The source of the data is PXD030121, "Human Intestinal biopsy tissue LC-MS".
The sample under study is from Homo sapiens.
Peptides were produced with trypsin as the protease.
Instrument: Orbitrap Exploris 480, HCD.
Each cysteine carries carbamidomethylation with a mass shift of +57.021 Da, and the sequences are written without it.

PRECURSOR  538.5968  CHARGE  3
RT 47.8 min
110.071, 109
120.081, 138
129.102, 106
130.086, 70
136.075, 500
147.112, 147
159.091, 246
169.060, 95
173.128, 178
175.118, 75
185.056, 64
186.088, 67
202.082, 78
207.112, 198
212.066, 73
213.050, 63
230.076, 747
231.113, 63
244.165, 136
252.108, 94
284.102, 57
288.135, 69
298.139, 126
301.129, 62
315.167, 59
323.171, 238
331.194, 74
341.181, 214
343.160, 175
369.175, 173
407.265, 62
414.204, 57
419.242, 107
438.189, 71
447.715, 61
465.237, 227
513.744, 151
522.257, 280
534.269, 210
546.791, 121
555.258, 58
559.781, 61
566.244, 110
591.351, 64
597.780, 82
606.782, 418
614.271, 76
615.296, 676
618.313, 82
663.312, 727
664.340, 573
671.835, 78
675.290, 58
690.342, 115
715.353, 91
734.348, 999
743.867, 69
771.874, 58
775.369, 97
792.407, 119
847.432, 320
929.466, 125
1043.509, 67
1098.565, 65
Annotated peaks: H immonium (110.07) | F immonium (120.08) | y1-H2O (129.10) | y1-NH3 (130.09) | Y immonium (136.08) | y1 (147.11) | a2 (207.11) | y2 (244.17) | y3 (331.19) | y5 (591.35) | y10^2+ (618.31) | y12^2+ (690.34) | b13^2+ (734.35) | y13^2+ (771.87) | y9 (1098.57)
Candidate sequences:
1) AYGSHCYALFLSPK: 99%
Matched intensity: 26%; Bond coverage: 8 of 13; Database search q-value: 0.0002; Protein: Regenerating islet-derived protein 3-alpha (REG3A, Q06141); Measured neutral mass: 1612.769 Da; Residues the ladder does not order: G3-S4, C6-L9, F10-L11
Likely co-fragmented peptide: DNLAEDIMR, charge 2, m/z 538.75; its peaks: y1 (175.12) | b2 (230.08) | b3 (343.16) | y3 (419.24) | y4 (534.27) | y5 (663.31) | y7 (847.43)